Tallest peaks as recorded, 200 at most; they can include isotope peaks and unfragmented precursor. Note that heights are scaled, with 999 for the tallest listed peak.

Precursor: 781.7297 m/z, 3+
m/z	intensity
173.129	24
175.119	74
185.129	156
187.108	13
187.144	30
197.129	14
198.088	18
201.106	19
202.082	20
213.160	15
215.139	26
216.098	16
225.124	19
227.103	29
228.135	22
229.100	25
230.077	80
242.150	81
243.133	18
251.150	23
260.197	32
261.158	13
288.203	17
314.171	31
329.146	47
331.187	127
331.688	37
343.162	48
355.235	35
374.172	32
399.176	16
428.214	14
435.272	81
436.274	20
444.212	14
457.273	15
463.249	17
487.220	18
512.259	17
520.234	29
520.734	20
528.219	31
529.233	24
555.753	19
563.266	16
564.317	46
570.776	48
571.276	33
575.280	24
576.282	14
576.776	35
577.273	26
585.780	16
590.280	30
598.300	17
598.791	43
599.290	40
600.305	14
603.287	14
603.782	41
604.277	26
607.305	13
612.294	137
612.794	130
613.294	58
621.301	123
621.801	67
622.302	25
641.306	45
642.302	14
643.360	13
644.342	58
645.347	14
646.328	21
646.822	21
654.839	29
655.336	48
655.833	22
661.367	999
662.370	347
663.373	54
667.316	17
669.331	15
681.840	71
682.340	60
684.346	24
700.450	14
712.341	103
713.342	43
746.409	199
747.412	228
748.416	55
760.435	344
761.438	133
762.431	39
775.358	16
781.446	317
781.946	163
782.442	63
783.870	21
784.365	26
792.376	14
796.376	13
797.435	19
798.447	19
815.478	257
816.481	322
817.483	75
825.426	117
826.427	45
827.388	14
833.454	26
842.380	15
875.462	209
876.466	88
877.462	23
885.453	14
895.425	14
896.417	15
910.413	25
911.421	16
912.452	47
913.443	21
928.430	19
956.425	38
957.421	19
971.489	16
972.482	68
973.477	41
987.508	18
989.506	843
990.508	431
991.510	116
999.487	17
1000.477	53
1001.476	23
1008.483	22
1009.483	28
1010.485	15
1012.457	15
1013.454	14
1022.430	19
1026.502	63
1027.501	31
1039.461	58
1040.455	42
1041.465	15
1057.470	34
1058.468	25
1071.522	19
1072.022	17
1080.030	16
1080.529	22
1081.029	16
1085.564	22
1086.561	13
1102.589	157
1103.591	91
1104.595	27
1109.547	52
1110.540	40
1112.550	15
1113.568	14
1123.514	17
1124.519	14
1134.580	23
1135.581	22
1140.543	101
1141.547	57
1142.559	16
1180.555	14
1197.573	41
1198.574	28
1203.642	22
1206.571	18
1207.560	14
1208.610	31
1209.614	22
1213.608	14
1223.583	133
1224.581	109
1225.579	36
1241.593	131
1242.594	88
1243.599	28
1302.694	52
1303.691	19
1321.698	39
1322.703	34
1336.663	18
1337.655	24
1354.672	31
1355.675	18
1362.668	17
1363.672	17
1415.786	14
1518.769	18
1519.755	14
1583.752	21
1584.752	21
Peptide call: AIENFHISNNTINDVPEFIR
Reliability: very high
Alternatives: none
Modifications: none | Error: +0.8 ppm | Explained intensity: 67% | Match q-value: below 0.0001 | Source protein: Aspartate ammonia-lyase (aspA, A0A6L9JN08) | Taxon: Photorhabdus laumondii | Measured neutral mass: 2342.167 Da | Order not fixed by the main ion series: A1-I2
Peaks accounted for:
* 661.37 = y5
* 989.51 = y8
* 990.51 = y8 13C
* 662.37 = y5 13C
* 760.44 = y6
* 875.46 = y7
* 1102.59 = y9
* 185.13 = b2
* 612.29 = b11-H2O++
* 1223.58 = b11-H2O
* 761.44 = y6 13C
* 1241.59 = b11
* 612.79 = b11-H2O++ 13C
* 331.19 = y5++
* 621.30 = b11++
* 825.43 = b7
* 991.51 = y8 13C2
* 1224.58 = b11-H2O 13C
* 712.34 = b6
* 1140.54 = b10
* 1103.59 = y9 13C
* 876.47 = y7 13C
* 1242.59 = b11 13C
* 435.27 = y3
* 230.08 = int. ND
* 175.12 = y1
* 972.48 = y8-NH3
* 621.80 = b11++ 13C
* 1026.50 = b9
* 644.34 = y5-NH3
* 613.29 = b11-H2O++ 13C2
* 1141.55 = b10 13C
* 663.37 = y5 13C2
* 570.78 = b10++
* 343.16 = int. IND
* 329.15 = int. NDV
* 912.45 = b8
* 564.32 = y4
* 826.43 = b7 13C
* 713.34 = b6 13C
* 973.48 = y8-NH3 13C
* 762.43 = y6 13C2
* 331.69 = y5++ 13C
* 1225.58 = b11-H2O 13C2
* 571.28 = b10++ 13C
* 374.17 = int. PEF
* 1354.67 = b12
* 1027.50 = b9 13C
* 528.22 = int. ENFH
* 314.17 = b3
* 187.14 = int. TI-CO
* 227.10 = int. PE
* 1243.60 = b11 13C2
* 1009.48 = b9-NH3
* 1104.60 = y9 13C2
* 784.37 = b14-NH3++ 13C
* 215.14 = int. TI
* 622.30 = b11++ 13C2
* 684.35 = a6
* 575.28 = b5
* 1337.66 = b12-NH3
* 251.15 = int. HI
* 877.46 = y7 13C2
* 1008.48 = b9-H2O
* 1080.53 = y18++ 13C
* 1085.56 = y9-NH3
* 228.14 = int. IN
* 1203.64 = y10
* 1583.75 = b14
* 783.87 = b14-NH3++
* 1584.75 = b14 13C
* 913.44 = b8 13C
* 436.27 = y3 13C
* 202.08 = int. SN
* 797.44 = a7
* 225.12 = int. IE-H2O
* 798.45 = a7 13C
* 1071.52 = y18-NH3++
* 243.13 = int. IE
* 198.09 = int. NT-H2O
* 1336.66 = b12-H2O
* 1355.68 = b12 13C
* 1123.51 = b10-NH3
* 288.20 = y2
* 512.26 = int. NFHI
* 1072.02 = y18-NH3++ 13C
* 216.10 = int. NT
* 1080.03 = y18++
* 1142.56 = b10 13C2
* 399.18 = int. NFH
* 971.49 = y8-H2O
* 1081.03 = y18++ 13C2
* 896.42 = b8-NH3 13C
* 669.33 = b12-NH3++
* 1112.55 = a10
* 1010.49 = b9-NH3 13C
* 645.35 = y5-NH3 13C
* 1113.57 = a10 13C
* 895.43 = b8-NH3
* 428.21 = b4
* 1124.52 = b10-NH3 13C
* 444.21 = int. TIND
* 792.38 = b14++
* 1213.61 = a11
* 576.28 = b5 13C
* 197.13 = int. VP
* 643.36 = y5-H2O
* 261.16 = int. FI
* 1086.56 = y9-NH3 13C

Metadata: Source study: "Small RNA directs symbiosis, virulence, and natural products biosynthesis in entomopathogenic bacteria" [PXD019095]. Organism of origin: Photorhabdus laumondii. For digestion, trypsin was used. Which instrument? Q Exactive.